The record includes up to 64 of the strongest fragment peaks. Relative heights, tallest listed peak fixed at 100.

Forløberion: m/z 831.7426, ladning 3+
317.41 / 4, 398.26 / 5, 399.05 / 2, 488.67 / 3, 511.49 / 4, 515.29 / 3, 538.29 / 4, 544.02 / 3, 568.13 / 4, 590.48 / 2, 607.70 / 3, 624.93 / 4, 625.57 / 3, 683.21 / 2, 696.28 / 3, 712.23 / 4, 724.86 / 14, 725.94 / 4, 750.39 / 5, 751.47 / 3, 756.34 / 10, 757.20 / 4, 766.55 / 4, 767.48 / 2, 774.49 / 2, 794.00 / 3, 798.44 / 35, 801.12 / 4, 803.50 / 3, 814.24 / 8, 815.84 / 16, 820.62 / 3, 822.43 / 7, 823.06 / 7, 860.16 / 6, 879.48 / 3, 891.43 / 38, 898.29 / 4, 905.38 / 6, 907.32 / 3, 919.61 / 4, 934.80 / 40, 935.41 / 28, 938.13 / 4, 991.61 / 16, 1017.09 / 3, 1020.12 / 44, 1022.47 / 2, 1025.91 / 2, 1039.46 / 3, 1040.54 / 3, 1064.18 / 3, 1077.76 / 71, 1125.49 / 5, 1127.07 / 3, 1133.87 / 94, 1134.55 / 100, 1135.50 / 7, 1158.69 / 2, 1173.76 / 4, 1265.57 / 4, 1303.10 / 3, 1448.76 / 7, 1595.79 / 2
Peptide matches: {"IIIDGISWFGC(cam)EIDDEKNNVR": "90%"}
Chemical formula: C109H169N29O36S | Theoretical neutral mass: 2492.2006 Da | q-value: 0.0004 | Protein's organism: Trichococcus patagoniensis | Precursor neutral mass: 2492.206 Da | Residues whose order the peaks leave open: G10-R21
Peak identities:
317.41 / 4 n/a, 398.26 / 5 n/a, 399.05 / 2 n/a, 488.67 / 3 n/a, 511.49 / 4 n/a, 515.29 / 3 n/a, 538.29 / 4 n/a, 544.02 / 3 n/a, 568.13 / 4 n/a, 590.48 / 2 n/a, 607.70 / 3 n/a, 624.93 / 4 n/a, 625.57 / 3 b6, 683.21 / 2 n/a, 696.28 / 3 n/a, 712.23 / 4 n/a, 724.86 / 14 y12²⁺, 725.94 / 4 n/a, 750.39 / 5 n/a, 751.47 / 3 n/a, 756.34 / 10 y19³⁺, 757.20 / 4 n/a, 766.55 / 4 n/a, 767.48 / 2 n/a, 774.49 / 2 n/a, 794.00 / 3 n/a, 798.44 / 35 y13²⁺, 801.12 / 4 n/a, 803.50 / 3 n/a, 814.24 / 8 n/a, 815.84 / 16 n/a, 820.62 / 3 n/a, 822.43 / 7 n/a, 823.06 / 7 n/a, 860.16 / 6 n/a, 879.48 / 3 n/a, 891.43 / 38 y14²⁺, 898.29 / 4 n/a, 905.38 / 6 n/a, 907.32 / 3 n/a, 919.61 / 4 n/a, 934.80 / 40 y15²⁺, 935.41 / 28 n/a, 938.13 / 4 n/a, 991.61 / 16 y16²⁺, 1017.09 / 3 n/a, 1020.12 / 44 y17²⁺, 1022.47 / 2 n/a, 1025.91 / 2 n/a, 1039.46 / 3 n/a, 1040.54 / 3 n/a, 1064.18 / 3 n/a, 1077.76 / 71 y18²⁺, 1125.49 / 5 n/a, 1127.07 / 3 n/a, 1133.87 / 94 y19²⁺, 1134.55 / 100 n/a, 1135.50 / 7 n/a, 1158.69 / 2 n/a, 1173.76 / 4 n/a, 1265.57 / 4 n/a, 1303.10 / 3 n/a, 1448.76 / 7 y12, 1595.79 / 2 y13

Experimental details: Organism of origin: Trichococcus patagoniensis. Sample conditions: strain: DSM 18806T; material: cells; treatment: growth at 30 °C; extract: French press lysate, in-gel tryptic digest; fraction: gel slice b. Proteins were proteolysed with trypsin. Note that the data were acquired on LTQ Orbitrap with CID fragmentation. Fragments were measured at unit resolution, so match them within 0.5 m/z.